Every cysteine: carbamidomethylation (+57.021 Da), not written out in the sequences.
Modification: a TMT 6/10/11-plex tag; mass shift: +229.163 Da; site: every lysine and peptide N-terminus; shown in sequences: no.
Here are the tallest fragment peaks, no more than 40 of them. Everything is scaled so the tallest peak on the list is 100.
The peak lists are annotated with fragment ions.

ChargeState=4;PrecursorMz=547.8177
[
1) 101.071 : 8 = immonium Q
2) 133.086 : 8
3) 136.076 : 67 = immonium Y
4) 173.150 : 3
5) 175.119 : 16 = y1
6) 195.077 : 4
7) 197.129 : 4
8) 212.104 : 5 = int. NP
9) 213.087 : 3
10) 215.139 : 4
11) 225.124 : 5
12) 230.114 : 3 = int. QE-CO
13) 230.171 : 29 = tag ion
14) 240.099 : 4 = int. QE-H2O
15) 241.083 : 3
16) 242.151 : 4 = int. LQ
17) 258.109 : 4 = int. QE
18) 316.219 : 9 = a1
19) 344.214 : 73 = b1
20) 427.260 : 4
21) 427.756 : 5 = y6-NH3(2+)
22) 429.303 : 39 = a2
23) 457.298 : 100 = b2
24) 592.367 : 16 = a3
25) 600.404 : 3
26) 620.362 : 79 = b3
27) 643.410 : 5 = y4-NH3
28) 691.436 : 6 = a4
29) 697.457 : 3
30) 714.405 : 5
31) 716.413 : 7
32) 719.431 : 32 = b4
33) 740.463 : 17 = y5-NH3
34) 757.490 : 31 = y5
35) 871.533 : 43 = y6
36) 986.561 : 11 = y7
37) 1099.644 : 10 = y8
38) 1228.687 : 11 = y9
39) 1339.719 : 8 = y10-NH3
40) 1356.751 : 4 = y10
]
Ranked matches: {"NIYVLQELDNPGAKR": "99%"}
Molecular formula: C92[13C]8H164N24[15N]2O28
Monoisotopic mass: 2187.2417 Da
Precursor mass error: -0.0 ppm
Explained intensity: 92%
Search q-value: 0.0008
Organism: Homo sapiens
Precursor neutral mass: 2187.242 Da

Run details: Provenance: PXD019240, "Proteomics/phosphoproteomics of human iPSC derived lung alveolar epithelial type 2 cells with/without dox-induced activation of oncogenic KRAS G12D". Sample from Homo sapiens. Experimental condition: strain: iPSC line with NKX2-1 GFP and SFTPC tdTomato reporters; material: iPSC-derived alveolar epithelial type 2 cells; genotype: doxycycline-inducible KRAS G12D in AAVS1; extract: whole proteome; tmt mix: doxycycline vs vehicle. Digest: trypsin. Recorded on Q Exactive HF-X. The peak lists were processed by MaxQuant, which moves fragments of known charge to their 1+ m/z.